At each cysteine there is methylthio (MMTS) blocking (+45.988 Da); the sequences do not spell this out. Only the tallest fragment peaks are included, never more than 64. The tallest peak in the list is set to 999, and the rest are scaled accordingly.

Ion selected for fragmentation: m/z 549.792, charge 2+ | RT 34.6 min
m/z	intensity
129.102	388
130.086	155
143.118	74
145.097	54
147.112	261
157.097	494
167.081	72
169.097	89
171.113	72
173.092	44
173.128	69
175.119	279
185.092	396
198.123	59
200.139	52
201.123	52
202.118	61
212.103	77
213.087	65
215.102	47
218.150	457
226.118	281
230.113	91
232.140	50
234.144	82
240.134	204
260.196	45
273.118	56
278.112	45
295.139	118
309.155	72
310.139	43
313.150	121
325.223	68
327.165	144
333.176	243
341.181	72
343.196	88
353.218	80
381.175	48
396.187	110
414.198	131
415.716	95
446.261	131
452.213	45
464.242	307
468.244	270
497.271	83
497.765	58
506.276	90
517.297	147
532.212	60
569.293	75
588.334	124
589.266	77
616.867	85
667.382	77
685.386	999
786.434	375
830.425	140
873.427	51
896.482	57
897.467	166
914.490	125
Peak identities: 129.102 (y1-H2O), 130.086 (y1-NH3), 147.112 (y1), 157.097 (a2), 167.081 (b2-H2O), 169.097 (internal-PA), 185.092 (b2), 198.123 (internal-PQ-CO), 200.139 (y2-H2O), 201.123 (y2-NH3), 202.118 (internal-QT-CO), 212.103 (internal-QT-H2O), 218.150 (y2), 226.118 (internal-PQ), 230.113 (internal-QT), 240.134 (internal-PAA), 295.139 (b3-H2O), 309.155 (internal-PQT-H2O), 313.150 (b3), 327.165 (internal-PQT), 333.176 (y3), 341.181 (internal-TPAA), 343.196 (y7²⁺), 353.218 (internal-PAAI), 396.187 (b4-H2O), 414.198 (b4), 446.261 (y4), 468.244 (internal-PAAID), 497.271 (y10-H2O²⁺), 497.765 (y10-NH3²⁺), 506.276 (y10²⁺), 517.297 (y5), 588.334 (y6), 667.382 (y7-H2O), 685.386 (y7), 786.434 (y8), 896.482 (y9-H2O), 897.467 (y9-NH3), 914.490 (y9)
First choice: SPQTPAAIDAK (secure, 99%)
Explained intensity: 77%
Bonds covered: 10 of 10

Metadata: Organism(s): Marchantia polymorpha. The peptides come from proteins digested with trypsin. The mass spectrometer used was Orbitrap Exploris 480, with HCD as the fragmentation method.